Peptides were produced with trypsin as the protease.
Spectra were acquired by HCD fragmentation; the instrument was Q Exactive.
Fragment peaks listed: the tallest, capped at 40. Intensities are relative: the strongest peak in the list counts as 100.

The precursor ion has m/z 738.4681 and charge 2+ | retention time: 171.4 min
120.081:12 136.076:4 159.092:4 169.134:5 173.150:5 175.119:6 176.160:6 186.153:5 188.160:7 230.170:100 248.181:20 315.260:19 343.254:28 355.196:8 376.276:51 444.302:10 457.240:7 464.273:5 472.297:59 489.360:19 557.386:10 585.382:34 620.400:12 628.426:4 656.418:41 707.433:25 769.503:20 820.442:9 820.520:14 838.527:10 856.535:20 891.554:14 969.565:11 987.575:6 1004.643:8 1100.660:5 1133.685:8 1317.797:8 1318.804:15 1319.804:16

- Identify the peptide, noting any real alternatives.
  1) (tmt)-LELALSMIK(tmt) - almost certain

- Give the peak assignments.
  376.276 = y1, 489.360 = y2, 620.400 = y3, 707.433 = y4, 820.520 = y5, 891.554 = y6, 1004.643 = y7, 1133.685 = y8, 343.254 = b1, 472.297 = b2, 585.382 = b3, 656.418 = b4, 769.503 = b5, 856.535 = b6, 987.575 = b7, 1100.660 = b8, 838.527 = b6-H2O, 969.565 = b7-H2O, 315.260 = a1, 444.302 = a2, 557.386 = a3, 628.426 = a4, 230.170 = whole tag

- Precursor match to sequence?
  Calc. m/z 738.4672, error +1.2 ppm.

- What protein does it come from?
  Isoform 2 of Myomegalin (PDE4DIP, Q5VU43-2), residues 288 to 296 (not unique: other genes encoding it, 1).

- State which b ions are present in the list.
  b1, b2, b3, b4, b5, b6, b7 and b8.

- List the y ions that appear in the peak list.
  y1, y2, y3, y4, y5, y6, y7 and y8.